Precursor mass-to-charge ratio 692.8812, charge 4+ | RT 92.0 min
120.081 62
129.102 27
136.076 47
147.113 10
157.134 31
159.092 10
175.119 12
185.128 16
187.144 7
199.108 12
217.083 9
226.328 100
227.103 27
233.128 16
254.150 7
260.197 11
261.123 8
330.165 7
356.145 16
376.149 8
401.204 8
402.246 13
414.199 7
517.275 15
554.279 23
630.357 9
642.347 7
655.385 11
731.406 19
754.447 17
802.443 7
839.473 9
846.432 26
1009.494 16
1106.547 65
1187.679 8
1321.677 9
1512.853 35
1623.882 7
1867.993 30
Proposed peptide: IKNEAVVFPEEPEVSEELKDLILK (confidence 0.90)
Explained intensity: 30% | Taxon: Rattus norvegicus
Marked peaks: F immonium = 120.081, y_1-H2O = 129.102, y_1 = 147.113, y_3²⁺ = 187.144, y_2 = 260.197, int. PEE = 356.145, int. NEAV = 414.199, b_7 = 754.447, y_10 = 1187.679, y_13 = 1512.853, y_14-H2O = 1623.882, y_16 = 1867.993
Probable co-eluting peptide: ALSEIAGITLPYDTLDQVR (3+), giving y_1 = 175.119, b_2 = 185.128, b_4 = 401.204, y_3 = 402.246, y_4 = 517.275, y_5 = 630.357, b_7 = 642.347, y_6 = 731.406, y_7 = 846.432, y_8 = 1009.494, y_9 = 1106.547

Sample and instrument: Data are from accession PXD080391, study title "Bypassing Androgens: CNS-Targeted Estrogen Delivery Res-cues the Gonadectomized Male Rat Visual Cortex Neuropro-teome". The analysed material came from Rattus norvegicus. Experimental condition: strain: Brown Norway; material: visual cortex; treatment: orchiectomy. Protease used: trypsin. Mass spectrometer used: Orbitrap Exploris 480.